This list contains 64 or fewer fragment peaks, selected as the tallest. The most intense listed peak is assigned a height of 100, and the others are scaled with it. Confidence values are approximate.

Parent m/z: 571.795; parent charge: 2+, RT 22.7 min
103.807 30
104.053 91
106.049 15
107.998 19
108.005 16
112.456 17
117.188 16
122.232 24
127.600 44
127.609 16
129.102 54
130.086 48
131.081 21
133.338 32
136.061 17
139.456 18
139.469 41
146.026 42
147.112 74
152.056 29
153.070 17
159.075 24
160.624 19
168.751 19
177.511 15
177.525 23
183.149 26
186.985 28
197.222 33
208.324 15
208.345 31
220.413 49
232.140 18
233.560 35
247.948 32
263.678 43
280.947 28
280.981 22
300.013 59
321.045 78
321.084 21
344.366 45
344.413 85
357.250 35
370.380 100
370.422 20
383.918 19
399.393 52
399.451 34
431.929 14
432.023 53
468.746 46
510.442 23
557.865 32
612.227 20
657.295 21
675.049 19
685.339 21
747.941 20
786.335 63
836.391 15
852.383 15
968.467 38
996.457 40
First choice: RAENGEEPIK [fairly high]
Mods: none
Calculated monoisotopic mass: 1141.5728 Da
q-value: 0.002
Source protein: Septum site-determining protein MinD (minD, P0AEZ5)
Location: 166-175
Neutral mass: 1141.575 Da
Order not fixed by the main ion series: R1-E6, P8-I9
Fragment matches: 129.102 y1-H2O; 130.086 y1-NH3; 147.112 y1; 357.250 y3; 657.295 b6; 786.335 b7; 968.467 y9-H2O; 996.457 b9

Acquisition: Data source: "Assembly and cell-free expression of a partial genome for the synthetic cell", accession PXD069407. Experimental condition: material: cell-free expression reaction (PURE system); time: 16 h at 37 °C; extract: tryptic digest. Digestion protease: trypsin. MS used: Q Exactive.